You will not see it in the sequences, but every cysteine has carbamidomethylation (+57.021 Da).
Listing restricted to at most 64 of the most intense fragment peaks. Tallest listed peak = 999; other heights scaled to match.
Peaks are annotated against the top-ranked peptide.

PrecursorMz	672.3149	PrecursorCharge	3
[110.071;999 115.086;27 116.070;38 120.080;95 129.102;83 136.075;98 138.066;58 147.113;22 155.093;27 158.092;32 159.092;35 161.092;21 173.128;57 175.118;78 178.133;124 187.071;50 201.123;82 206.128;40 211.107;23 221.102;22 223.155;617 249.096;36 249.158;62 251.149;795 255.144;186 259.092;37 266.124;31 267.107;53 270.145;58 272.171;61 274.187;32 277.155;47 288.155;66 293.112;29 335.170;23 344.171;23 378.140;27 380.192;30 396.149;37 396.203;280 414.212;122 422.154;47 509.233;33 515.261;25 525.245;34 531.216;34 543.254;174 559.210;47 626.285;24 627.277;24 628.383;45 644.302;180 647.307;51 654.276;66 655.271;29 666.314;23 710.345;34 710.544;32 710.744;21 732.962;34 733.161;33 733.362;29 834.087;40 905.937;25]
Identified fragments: none
Likeliest peptide: no peptide assigned
Observed mass: 2013.923 Da

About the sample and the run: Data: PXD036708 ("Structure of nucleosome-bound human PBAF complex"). Sample from Homo sapiens. Sample details: strain: Expi293F; material: purified recombinant PBAF complex bound to acetylated nucleosome; treatment: DSS cross-linking with ADP-BeF3. Digestion: trypsin. Acquisition: HCD on Q Exactive.